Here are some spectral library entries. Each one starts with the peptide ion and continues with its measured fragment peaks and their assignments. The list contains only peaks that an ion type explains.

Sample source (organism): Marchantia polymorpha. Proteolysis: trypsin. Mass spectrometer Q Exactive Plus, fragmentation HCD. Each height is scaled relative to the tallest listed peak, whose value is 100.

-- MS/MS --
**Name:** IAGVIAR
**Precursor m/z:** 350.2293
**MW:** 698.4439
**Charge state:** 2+
 m/z (Th)    RA [%]       ion
  112.087         2 immonium R-NH3
  129.102         5 internal GV-CO
  157.097         2 internal GV
  157.133        47        a2
  158.092         3    y1-NH3
  175.119        35        y1
  185.128        28        b2
  228.134         4 internal AGV
  229.129         5    y2-NH3
  242.149         8        b3
  246.155         5        y2
  270.181         4 internal GVI
  313.222         4        a4
  341.217         3        b4
  342.213         5    y3-NH3
  359.240        14        y3
  458.308         5        y4
  498.300         1    y5-NH3
  515.330       100        y5
  586.366        91        y6
Probability: 99%

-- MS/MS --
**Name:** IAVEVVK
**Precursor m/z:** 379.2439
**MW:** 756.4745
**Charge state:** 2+
 m/z (Th)    RA [%]       ion
  102.055         2 immonium E
  129.102        15    y1-H2O
  130.086        10    y1-NH3
  143.118        15 internal AV-CO
  147.112        23        y1
  157.133        56        a2
  171.112        13 internal AV
  171.149         3 internal VV-CO
  185.128        39        b2
  199.144         2 internal VV
  201.123         6 internal VE-CO
  211.108         2 internal VE-H2O
  228.170         4    y2-H2O
  229.118        24 internal VE
  246.181        27        y2
  284.196         2        b3
  287.186         2      y5++
  300.155        23 internal AVE
  328.186        22 internal VEV
  345.249        18        y3
  399.222        29 internal AVEV
  427.253         4 internal VEVV
  456.280         5    y4-H2O
  474.291        17        y4
  573.359        63        y5
  644.396       100        y6
Probability: 99%